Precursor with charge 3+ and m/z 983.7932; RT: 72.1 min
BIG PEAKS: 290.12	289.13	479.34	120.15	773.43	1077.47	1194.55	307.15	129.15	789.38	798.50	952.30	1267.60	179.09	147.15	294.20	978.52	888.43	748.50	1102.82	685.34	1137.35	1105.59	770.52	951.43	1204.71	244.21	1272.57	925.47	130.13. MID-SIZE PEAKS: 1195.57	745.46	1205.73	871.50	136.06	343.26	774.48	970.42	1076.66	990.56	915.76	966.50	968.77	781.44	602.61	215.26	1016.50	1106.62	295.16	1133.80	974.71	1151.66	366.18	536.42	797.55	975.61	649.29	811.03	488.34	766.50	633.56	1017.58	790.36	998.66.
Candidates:
  STSGNTHLGGEDFDNNVVDH[Carbamidomethyl]FIELFK, possible, 40%
Annotated peaks: [(120.15, "imm(F)"), (129.15, "y1-H2O+"), (147.15, "y1+"), (294.20, "y2+"), (343.26, "b7++"), (536.42, "y4+"), (649.29, "y5+"), (685.34, "b7+"), (766.50, "y12++"), (781.44, "b8-NH3+"), (798.50, "b8+"), (990.56, "y7+"), (1076.66, "y18++"), (1077.47, "b20++"), (1105.59, "y8+"), (1106.62, "y8+ M+1"), (1204.71, "y9+"), (1205.73, "y9+ M+1")]

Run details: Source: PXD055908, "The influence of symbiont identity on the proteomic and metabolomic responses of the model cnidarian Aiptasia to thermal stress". Origin (species): Exaiptasia diaphana. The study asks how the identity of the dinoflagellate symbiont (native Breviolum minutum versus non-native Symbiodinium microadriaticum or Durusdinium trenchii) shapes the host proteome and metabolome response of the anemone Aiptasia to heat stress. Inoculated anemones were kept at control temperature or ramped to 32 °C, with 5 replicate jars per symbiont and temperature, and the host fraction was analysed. Recorded for this sample: material: host tissue fraction (symbionts removed). Enzymatic digestion was performed using trypsin. The instrument in this experiment was Orbitrap Fusion Lumos; ions were fragmented by HCD. Fragments were measured at unit resolution, so match them within 0.5 m/z.